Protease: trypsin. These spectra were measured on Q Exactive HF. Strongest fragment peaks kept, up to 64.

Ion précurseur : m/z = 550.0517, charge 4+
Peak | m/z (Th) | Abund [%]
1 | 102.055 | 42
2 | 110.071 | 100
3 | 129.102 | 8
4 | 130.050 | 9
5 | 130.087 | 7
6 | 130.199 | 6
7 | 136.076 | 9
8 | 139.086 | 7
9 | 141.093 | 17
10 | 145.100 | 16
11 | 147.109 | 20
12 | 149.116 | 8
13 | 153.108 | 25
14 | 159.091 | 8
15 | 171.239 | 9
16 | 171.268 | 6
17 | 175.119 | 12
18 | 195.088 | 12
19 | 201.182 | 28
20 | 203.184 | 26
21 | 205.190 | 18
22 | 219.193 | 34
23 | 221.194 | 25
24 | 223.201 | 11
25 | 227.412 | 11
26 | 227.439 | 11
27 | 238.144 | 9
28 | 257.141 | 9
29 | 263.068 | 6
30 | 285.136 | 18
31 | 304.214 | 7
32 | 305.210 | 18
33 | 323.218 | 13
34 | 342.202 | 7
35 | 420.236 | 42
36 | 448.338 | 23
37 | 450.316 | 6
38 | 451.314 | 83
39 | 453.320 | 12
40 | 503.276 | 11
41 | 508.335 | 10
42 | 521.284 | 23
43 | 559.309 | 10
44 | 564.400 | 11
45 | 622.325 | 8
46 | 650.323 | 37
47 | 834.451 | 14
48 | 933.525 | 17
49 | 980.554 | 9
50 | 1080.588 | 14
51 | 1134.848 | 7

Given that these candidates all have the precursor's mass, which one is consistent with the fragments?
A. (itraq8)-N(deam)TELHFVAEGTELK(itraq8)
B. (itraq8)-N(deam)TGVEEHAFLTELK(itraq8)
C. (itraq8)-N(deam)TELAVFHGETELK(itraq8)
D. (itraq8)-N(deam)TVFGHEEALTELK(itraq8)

Option C: (itraq8)-N(deam)TELAVFHGETELK(itraq8).

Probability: 99%
Peaks accounted for:
imm. E 102.055
imm. H 110.071
internal HG 195.088
tag ion 305.210
b1+ 420.236
y1+ 451.314
b2-H2O+ 503.276
b2+ 521.284
y7++ 559.309
y2+ 564.400
a3+ 622.325
b3+ 650.323
b5+ 834.451
b6+ 933.525
y6+ 980.554
b7+ 1080.588